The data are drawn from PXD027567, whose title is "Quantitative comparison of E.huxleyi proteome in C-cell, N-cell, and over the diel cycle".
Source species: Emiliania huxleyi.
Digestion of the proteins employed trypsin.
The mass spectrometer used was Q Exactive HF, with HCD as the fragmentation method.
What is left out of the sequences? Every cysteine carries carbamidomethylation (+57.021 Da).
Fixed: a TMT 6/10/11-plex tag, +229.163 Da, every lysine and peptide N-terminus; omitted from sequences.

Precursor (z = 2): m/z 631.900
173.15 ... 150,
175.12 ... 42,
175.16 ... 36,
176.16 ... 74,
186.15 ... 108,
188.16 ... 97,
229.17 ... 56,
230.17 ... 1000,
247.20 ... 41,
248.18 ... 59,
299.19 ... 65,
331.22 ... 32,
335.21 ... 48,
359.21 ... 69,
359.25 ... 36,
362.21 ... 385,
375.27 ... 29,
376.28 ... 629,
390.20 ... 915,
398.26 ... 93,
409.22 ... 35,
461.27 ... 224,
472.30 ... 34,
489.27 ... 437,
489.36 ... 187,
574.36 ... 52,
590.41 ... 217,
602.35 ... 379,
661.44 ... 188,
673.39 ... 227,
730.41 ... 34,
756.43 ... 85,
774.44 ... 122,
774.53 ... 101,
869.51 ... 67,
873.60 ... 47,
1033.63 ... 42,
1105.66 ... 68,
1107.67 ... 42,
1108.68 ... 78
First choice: CVLATIK
Conf.: 0.99
Other possibilities: none found
Modified residues: only the fixed ones
Molecular formula: C51[13C]8H105N11[15N]2O14S
Calculated mass: 1261.7834 Da
Explained intensity: 80%
Bond coverage: 6 of 6
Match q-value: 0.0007
Residues the ladder does not order: none
Peak labels: 230.17 (cleaved tag); 390.20 (b1); 376.28 (y1); 489.27 (b2); 362.21 (a1); 602.35 (b3); 673.39 (b4); 461.27 (a2); 590.41 (y3); 661.44 (y4); 489.36 (y2); 774.44 (b5); 774.53 (y5); 756.43 (b5-H2O); 869.51 (b6-H2O); 574.36 (a3); 873.60 (y6); 359.25 (y1-NH3)